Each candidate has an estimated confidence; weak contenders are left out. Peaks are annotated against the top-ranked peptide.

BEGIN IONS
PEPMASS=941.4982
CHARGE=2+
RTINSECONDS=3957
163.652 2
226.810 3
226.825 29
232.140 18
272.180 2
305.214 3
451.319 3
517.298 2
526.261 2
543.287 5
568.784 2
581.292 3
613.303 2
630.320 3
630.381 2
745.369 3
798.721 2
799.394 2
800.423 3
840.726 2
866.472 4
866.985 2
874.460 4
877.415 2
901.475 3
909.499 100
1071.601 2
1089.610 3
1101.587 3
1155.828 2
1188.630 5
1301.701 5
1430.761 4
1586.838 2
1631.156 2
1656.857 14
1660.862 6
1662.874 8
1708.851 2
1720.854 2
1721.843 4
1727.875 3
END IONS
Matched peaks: 232.140 y2 | 543.287 y5 | 630.320 y6 | 800.423 y8 | 901.475 y9 | 1101.587 y11 | 1188.630 y12 | 1301.701 y13 | 1430.761 y14 | 581.292 b2 | 526.261 y5-NH3 | 630.381 b3-CH4SO | 1089.610 b8-CH4SO | 909.499 parent-CH4SO++ | 305.214 intact tag
Candidate: [+304.2071]-M[+15.9949]ELSSLTAVSPVDGR 99%
Elemental formula: C73[13C]7H137N19[15N]2O28S
Calculated mass: 1880.9838 Da
Precursor mass error: -1.0 ppm
Share of listed intensity explained: 59%
Stretches of unproven order: S5-L6, A8-V9, P11-D13, G14-R15

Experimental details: Digestion of the proteins employed trypsin. Instrument used: Orbitrap Fusion Lumos.